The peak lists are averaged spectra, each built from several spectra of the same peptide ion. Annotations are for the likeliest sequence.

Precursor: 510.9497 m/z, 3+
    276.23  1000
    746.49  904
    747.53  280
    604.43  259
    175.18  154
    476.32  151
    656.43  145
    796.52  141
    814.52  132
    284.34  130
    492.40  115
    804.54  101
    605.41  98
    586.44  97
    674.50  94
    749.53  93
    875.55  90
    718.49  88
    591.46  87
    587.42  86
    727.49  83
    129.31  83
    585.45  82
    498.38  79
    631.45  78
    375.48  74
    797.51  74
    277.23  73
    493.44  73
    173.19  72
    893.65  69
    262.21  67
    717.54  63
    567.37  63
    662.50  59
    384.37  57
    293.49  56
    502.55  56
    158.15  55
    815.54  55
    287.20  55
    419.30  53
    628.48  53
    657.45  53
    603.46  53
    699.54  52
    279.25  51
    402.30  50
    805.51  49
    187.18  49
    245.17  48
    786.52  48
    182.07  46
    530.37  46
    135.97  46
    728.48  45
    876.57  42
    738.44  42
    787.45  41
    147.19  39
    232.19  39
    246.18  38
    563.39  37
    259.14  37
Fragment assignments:
158.15 → y1-NH3
175.18 → y1
245.17 → y2-NH3
262.21 → y2
384.37 → b3
476.32 → y4
498.38 → b4
567.37 → b5-H2O
585.45 → b5
586.44 → y5-H2O
604.43 → y5
605.41 → y5 isotope
628.48 → a6
631.45 → y12 2+
656.43 → b6
657.45 → b6 isotope
699.54 → y6-H2O
717.54 → y6
727.49 → b7
728.48 → b7 isotope
796.52 → b8-H2O
804.54 → y7
805.51 → y7 isotope
814.52 → b8
815.54 → b8 isotope
875.55 → y8
876.57 → y8 isotope
Proposed peptide: RLNNSAASIQTLSR
Estimated confidence: 99%
Other possibilities: -
Elemental formula: C62H111N23O22 | Monoisotopic mass: 1529.8274 Da | Matched intensity: 36% | Cleavages seen: 11 of 13 | Stretches of unproven order: R1-L2, T11-L12

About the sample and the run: Sampled organism(s): Zea mays. Acquired with HCD fragmentation. Low-resolution MS/MS; allow 0.5 m/z on fragment masses.